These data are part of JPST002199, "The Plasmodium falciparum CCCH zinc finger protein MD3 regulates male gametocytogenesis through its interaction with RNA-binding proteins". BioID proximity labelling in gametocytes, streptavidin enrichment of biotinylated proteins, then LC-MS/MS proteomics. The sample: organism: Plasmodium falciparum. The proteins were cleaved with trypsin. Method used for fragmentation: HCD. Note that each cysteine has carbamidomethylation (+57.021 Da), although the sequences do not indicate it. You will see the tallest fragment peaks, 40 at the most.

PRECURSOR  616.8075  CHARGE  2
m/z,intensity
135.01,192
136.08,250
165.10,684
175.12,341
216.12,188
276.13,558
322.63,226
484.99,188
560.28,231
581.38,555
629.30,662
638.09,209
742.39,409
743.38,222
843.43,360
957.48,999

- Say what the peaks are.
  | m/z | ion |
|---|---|
| 957.48 | y(8) |
| 629.30 | y(5) |
| 276.13 | b(2) |
| 742.39 | y(6) |
| 843.43 | y(7) |
| 175.12 | y(1) |
| 136.08 | immonium Y |

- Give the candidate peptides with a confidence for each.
  FQNTLGSYFR
Est. probability: 99%